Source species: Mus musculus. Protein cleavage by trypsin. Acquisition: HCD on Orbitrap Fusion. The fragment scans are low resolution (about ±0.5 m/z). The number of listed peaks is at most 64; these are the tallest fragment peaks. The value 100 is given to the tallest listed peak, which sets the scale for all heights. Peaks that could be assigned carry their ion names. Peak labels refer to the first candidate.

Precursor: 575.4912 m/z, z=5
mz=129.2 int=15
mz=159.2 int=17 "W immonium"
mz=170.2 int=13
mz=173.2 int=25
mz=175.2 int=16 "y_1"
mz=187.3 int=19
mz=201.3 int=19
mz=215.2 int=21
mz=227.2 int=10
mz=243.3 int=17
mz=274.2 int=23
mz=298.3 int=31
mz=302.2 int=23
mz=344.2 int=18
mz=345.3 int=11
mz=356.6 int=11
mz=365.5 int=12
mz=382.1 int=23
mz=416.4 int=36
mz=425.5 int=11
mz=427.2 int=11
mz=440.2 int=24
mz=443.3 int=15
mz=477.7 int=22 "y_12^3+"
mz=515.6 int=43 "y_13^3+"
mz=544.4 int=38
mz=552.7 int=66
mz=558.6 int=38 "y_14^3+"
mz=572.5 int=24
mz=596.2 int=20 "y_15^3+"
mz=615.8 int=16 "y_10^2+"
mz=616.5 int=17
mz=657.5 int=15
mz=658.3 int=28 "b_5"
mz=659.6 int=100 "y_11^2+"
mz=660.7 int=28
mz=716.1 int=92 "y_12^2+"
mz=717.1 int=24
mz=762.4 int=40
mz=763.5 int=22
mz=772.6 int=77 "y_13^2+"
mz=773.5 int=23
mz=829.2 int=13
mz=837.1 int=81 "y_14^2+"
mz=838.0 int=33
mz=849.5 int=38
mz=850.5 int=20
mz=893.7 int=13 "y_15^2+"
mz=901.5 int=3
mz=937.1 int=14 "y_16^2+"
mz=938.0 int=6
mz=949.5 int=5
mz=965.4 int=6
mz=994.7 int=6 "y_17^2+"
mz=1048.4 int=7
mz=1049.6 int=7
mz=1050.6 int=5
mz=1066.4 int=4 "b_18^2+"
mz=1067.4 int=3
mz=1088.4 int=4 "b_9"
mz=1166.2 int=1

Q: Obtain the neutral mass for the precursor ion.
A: 2872.420 Da. Working: subtract the proton mass 1.00728 from the m/z, then multiply by 5.

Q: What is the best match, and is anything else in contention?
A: WKPMDVEDSLELLSSHYTNPTVRR
Assignment confidence: high, 99%

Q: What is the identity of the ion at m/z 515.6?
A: The identity of the m/z 515.6 peak is y_13^3+: the last 13 residues (LLSSHYTNPTVRR), charge 3+.

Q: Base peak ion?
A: mz=659.6; ion=y_11^2+; description=the last 11 residues (SSHYTNPTVRR), charge 2+

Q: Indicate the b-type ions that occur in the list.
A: b5, b9 and b18.